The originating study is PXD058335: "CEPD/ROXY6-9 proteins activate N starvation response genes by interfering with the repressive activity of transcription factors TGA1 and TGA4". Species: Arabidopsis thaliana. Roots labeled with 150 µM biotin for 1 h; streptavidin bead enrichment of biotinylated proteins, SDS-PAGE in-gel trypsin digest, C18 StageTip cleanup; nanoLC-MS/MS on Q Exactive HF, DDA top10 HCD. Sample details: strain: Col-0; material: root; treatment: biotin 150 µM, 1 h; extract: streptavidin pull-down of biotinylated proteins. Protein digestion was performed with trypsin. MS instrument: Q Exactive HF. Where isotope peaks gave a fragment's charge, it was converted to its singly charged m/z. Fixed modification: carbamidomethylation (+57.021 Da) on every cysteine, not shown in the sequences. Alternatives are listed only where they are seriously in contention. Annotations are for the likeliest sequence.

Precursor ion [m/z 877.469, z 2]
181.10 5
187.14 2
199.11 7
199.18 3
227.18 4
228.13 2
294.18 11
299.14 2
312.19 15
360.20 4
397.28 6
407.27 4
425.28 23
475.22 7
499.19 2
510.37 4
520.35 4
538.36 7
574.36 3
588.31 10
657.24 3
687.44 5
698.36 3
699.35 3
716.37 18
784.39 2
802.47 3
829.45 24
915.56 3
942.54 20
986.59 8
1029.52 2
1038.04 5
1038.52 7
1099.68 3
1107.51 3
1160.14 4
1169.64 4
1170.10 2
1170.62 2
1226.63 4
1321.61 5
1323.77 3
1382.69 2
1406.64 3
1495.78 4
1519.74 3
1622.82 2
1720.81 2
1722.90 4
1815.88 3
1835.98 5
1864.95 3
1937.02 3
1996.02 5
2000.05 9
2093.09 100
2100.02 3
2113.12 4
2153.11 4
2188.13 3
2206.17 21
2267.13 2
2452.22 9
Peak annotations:
y6: 574.36
y7: 687.44
y8: 802.47
y9: 915.56
y10: 986.59
y11: 1099.68
y13: 1323.77
Matches:
* SDDISHLALDIGGSLIK | strong
Chemical formula: C76H128N20O27
Matched intensity: 6%
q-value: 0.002
Peptide ends: one end was not made by the enzyme